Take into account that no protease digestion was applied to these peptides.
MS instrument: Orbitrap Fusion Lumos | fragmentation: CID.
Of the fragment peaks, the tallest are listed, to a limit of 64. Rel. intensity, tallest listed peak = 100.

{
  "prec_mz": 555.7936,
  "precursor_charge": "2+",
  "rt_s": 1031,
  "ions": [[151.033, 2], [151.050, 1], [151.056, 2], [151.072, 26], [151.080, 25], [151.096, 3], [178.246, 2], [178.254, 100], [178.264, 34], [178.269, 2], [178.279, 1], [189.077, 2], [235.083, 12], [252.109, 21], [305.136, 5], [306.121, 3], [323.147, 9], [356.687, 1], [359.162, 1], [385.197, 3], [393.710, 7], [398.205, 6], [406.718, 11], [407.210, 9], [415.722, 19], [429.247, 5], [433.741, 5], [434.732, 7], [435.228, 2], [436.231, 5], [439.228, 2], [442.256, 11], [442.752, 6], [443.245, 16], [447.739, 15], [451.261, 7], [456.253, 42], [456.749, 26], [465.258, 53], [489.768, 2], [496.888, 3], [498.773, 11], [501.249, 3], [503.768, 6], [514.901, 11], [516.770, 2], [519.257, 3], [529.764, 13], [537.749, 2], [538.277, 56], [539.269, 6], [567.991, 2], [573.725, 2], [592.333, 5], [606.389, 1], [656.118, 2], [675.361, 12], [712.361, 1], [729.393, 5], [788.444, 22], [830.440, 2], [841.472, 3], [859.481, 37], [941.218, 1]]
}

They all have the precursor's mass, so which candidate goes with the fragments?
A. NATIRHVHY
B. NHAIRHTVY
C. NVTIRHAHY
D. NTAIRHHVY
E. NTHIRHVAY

B, i.e. NHAIRHTVY. b and y ions matched to peaks: 2 for A, 13 for B, 2 for C, 4 for D and 2 for E.

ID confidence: near certain
What each peak is:
b2-NH3 235.083
b2 252.109
b3-H2O 305.136
b3-NH3 306.121
b3 323.147
b6-NH3++ 356.687
b7-H2O++ 406.718
b7-NH3++ 407.210
b7++ 415.722
b4 436.231
b8-H2O++ 456.253
b8-NH3++ 456.749
b8++ 465.258
y8-H2O++ 489.768
y8++ 498.773
y4-H2O 501.249
y4 519.257
b5 592.333
y5 675.361
b6-NH3 712.361
b6 729.393
y6 788.444
b7 830.440
y7-H2O 841.472
y7 859.481